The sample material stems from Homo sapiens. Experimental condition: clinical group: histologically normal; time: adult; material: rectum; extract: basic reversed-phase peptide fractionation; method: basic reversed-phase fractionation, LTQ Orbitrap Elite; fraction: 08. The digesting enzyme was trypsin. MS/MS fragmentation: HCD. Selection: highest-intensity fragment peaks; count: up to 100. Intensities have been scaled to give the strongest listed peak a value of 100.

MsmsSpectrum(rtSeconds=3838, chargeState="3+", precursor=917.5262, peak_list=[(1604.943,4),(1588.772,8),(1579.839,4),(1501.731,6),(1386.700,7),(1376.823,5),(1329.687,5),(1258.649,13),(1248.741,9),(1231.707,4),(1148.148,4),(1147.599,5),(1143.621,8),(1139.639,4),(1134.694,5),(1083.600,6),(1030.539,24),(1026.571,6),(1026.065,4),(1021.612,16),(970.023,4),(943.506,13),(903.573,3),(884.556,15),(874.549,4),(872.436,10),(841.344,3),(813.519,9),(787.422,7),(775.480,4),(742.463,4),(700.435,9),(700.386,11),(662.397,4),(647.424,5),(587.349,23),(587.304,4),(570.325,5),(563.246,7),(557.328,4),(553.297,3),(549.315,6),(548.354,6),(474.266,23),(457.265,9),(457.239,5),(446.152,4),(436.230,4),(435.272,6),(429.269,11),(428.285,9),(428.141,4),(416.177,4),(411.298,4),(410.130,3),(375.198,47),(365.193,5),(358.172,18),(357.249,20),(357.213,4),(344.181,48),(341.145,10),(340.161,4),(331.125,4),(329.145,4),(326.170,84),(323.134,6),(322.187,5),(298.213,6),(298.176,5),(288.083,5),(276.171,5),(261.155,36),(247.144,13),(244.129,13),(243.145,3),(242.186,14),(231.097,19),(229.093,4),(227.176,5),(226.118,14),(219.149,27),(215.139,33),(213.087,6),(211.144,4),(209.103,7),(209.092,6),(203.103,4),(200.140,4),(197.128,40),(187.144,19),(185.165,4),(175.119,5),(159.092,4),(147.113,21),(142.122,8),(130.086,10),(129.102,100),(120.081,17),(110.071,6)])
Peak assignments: 147.113 = y1 +K; 261.155 = y2 +N; 375.198 = y3 +N; 474.266 = y4 +V; 587.349 = y5 +L; 700.435 = y6 +I; 813.519 = y7 +L; 884.556 = y8 +A; 1021.612 = y9 +H; 1134.694 = y10 +L; 1248.741 = y11 +N; 1376.823 = y12 +K; 1083.600 = y19(2+); 215.139 = b2 +IT; 344.181 = b3 +E; 457.265 = b4 +I; 700.386 = b6 +KD; 872.436 = b8 +GD; 1147.599 = b10 +FK; 1026.065 = b18(2+); 129.102 = y1-18; 130.086 = y1-17; 243.145 = y2-18; 244.129 = y2-17; 358.172 = y3-17; 457.239 = y4-17; 570.325 = y5-17; 1231.707 = y11-17; 197.128 = b2-18; 326.170 = b3-18; 187.144 = a2; 429.269 = a4; 203.103 = int(TE-28); 209.103 = int(HA); 213.087 = int(TE-18); 227.176 = int(LI); 229.093 = int(NN); 231.097 = int(TE); 242.186 = int(IK); 276.171 = int(FK); 288.083 = int(DGD); 298.213 = int(ALI); 322.187 = int(LHA); 357.213 = int(IKD); 365.193 = int(NLH); 411.298 = int(ALIL); 416.177 = int(KDGD); 435.272 = int(LHAL); 436.230 = int(NLHA); 110.071 = Imm-H; 120.081 = Imm-F; 1026.571 = b18(2+)+i
Proposed sequence: ITEIKDGDFKNLKNLHALILVNNK
How sure: secure
Modifications: none; Theoretical neutral mass: 2749.5490 Da; Error: +2.8 ppm; Share of listed intensity explained: 71%; Protein: Decorin (DCN, P07585); Protein positions: 93-116; Order not fixed by the main ion series: I1-T2, G7-D8, F9-K10, N11-L12